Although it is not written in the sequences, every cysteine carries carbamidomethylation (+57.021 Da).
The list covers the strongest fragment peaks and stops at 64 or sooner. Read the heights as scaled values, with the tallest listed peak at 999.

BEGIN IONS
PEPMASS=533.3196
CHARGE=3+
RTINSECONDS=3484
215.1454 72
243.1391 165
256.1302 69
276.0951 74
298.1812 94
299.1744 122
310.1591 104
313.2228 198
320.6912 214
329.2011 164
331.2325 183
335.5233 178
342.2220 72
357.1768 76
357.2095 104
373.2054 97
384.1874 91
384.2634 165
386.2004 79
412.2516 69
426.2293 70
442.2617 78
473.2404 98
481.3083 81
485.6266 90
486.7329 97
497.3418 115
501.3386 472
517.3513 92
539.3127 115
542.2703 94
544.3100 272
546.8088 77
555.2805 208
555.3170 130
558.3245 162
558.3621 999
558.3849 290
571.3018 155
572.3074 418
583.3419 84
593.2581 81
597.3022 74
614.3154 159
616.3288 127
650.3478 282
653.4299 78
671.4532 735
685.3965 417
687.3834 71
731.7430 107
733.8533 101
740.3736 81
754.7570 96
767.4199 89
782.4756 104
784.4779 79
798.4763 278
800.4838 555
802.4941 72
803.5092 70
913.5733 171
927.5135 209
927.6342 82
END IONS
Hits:
1. VKEQSILELGGLLAK | 99%
Modified residues: none
Formula: C72H128N18O22
Monoisotopic mass: 1596.9451 Da
Precursor error: -5.1 ppm
Explained intensity: 53%
Order not shown by the fragments: V1-E3, G11-L12, L13-K15
Explained peaks: 558.36 y_6, 671.45 y_7, 800.48 y_8, 501.34 y_5, 572.31 b_5, 685.40 b_6, 798.48 b_7, 544.31 a_5, 927.51 b_8, 555.28 b_5-NH3, 313.22 y_3-H2O, 331.23 y_3, 913.57 y_9, 243.14 b_4++, 357.21 b_3, 782.48 y_8-H2O, 386.20 KEQ internal, 357.18 ELGG internal

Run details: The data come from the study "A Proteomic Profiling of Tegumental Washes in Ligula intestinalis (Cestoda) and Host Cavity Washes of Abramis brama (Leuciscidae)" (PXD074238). Conditions of this sample: extract: PBS wash with protease inhibitors. Enzyme used for proteolysis: trypsin. The experiment used timsTOF Pro as its mass spectrometer.